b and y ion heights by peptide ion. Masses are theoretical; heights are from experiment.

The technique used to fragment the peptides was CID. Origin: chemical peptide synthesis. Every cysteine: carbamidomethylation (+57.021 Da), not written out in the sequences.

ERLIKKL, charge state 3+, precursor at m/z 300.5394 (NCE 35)
132.1019|40 "y1"
194.6496|10 "y3++"
200.1212|10 "b3++"
251.1916|40 "y4++"
256.6632|110 "b4++"
260.1969|50 "y2"
286.1510|60 "b2"
320.7107|30 "b5++"
384.7581|1000 "b6++"
385.7842|600 "y6++"
388.2918|150 "y3"
399.2350|110 "b3"
512.3191|20 "b4"
640.4141|10 "b5"

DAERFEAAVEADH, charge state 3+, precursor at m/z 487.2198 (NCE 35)
156.0768|70 "y1"
171.5740|20 "y3++"
187.0713|60 "b2"
271.1037|40 "y2"
285.6295|400 "y5++"
310.1454|10 "b5++"
316.1139|30 "b3"
321.1481|160 "y6++"
342.1408|270 "y3"
356.6667|190 "y7++"
374.6667|170 "b6++"
410.1852|420 "b7++"
421.1880|40 "y8++"
445.7038|1000 "b8++"
471.1834|950 "y4"
472.2150|280 "b4"
495.2380|360 "b9++"
559.7593|210 "b10++"
570.2518|690 "y5"
572.7727|80 "y10++"
595.2778|60 "b11++"
619.2834|30 "b5"
637.2940|470 "y11++"
641.2889|190 "y6"
652.7913|120 "b12++"
672.8126|30 "y12++"
712.3260|140 "y7"
748.3260|120 "b6"
819.3632|210 "b7"
890.4003|370 "b8"
989.4687|30 "b9"

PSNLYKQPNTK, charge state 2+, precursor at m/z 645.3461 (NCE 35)
185.0921|20 "b2"
248.1605|82 "y2"
299.1350|245 "b3"
358.2085|10 "y6++"
362.2034|51 "y3"
412.2191|245 "b4"
416.2216|10 "b7++"
439.7402|20 "y7++"
459.2562|949 "y4"
496.2822|41 "y8++"
521.7695|71 "b9++"
553.3036|561 "y9++"
572.2933|224 "b10++"
575.2824|357 "b5"
587.3148|602 "y5"
596.8196|439 "y10++"
703.3774|245 "b6"
715.4097|663 "y6"
831.4359|428 "b7"
878.4730|1000 "y7"
928.4887|31 "b8"
991.5571|235 "y8"
1042.5316|153 "b9"
1105.6000|92 "y9"
1143.5793|112 "b10"
1192.6321|51 "y10"